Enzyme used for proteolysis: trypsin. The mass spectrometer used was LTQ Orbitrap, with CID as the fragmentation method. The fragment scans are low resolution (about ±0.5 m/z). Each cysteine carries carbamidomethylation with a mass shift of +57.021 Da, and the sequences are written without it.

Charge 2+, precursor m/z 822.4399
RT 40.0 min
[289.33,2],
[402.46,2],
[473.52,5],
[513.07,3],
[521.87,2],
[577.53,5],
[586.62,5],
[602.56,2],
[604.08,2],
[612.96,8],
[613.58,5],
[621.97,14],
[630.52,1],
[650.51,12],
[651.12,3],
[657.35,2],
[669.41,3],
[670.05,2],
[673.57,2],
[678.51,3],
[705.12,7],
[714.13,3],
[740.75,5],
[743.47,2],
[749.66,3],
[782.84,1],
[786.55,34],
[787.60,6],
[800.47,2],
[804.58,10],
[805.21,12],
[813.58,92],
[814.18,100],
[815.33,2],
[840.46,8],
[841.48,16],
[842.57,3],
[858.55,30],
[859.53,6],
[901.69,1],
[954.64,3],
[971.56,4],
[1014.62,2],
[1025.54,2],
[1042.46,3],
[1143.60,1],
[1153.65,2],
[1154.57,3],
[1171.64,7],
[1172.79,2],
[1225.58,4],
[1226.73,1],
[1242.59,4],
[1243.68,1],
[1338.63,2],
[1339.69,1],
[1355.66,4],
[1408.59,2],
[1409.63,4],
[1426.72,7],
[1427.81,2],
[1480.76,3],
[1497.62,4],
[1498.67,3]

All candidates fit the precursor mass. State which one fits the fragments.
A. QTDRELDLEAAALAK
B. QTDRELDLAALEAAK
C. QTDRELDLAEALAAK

C, that is, QTDRELDLAEALAAK. Count of matched b and y ions: 21 for A, 22 for B and 26 for C.

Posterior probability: 99%
Labelled peaks: y3 at 289.33, b11-H2O++ or b5-NH3 at 612.96, b11++ at 621.97, y12++ at 650.51, y7 at 673.57, b6 at 743.47, y8 at 786.55, y8 isotope at 787.60, precursor-H2O++ at 813.58, b7-H2O at 840.46, b7-NH3 at 841.48, b7-NH3 isotope at 842.57, b7 at 858.55, b7 isotope at 859.53, b8-NH3 at 954.64, b8 at 971.56, b9 at 1042.46, b10-H2O at 1153.65, b10-NH3 at 1154.57, b10 at 1171.64, b10 isotope at 1172.79, b11-NH3 at 1225.58, b11-NH3 isotope at 1226.73, b11 at 1242.59, b11 isotope at 1243.68, b12-NH3 at 1338.63, b12-NH3 isotope at 1339.69, b12 at 1355.66, b13-NH3 at 1409.63, b13 at 1426.72, b13 isotope at 1427.81, b14-NH3 at 1480.76